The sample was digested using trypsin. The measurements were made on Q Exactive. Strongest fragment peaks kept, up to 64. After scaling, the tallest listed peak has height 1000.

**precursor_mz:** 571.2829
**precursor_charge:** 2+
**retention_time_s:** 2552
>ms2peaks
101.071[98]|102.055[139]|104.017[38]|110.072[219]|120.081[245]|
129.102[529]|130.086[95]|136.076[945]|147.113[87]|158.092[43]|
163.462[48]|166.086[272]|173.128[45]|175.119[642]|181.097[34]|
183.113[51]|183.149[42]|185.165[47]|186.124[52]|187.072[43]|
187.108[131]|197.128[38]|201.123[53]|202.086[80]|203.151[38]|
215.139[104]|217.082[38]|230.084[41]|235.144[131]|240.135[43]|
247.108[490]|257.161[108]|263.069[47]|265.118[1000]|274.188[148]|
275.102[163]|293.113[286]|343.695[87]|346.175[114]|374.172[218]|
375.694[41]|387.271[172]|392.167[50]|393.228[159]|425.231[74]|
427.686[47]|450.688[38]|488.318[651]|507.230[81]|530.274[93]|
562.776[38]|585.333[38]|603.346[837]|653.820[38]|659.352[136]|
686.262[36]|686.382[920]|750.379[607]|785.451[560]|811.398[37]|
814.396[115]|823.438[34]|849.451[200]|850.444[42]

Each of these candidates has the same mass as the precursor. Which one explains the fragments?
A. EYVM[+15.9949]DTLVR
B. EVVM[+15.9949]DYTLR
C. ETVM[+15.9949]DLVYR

Chosen: A (EYVM[+15.9949]DTLVR). The counts of b and y ions that match are 10 for A, 1 for B and 1 for C.

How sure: very high
Matched peaks: a1 (102.055), Imm-Y (136.076), y1-NH3 (158.092), y1 (175.119), internal TL-H2O (197.128), internal TL (215.139), internal DT (217.082), y2-NH3 (257.161), internal M[+15.9949]D (263.069), a2 (265.118), y2 (274.188), b2-H2O (275.102), b2 (293.113), y6-CH4SO++ (343.695), b3-H2O (374.172), y6++ (375.694), y3 (387.271), y7-CH4SO++ (393.228), y7++ (425.231), y4 (488.318), y5-H2O (585.333), y5 (603.346), y6-CH4SO (686.382), y6 (750.379), y7-CH4SO (785.451), y7 (849.451)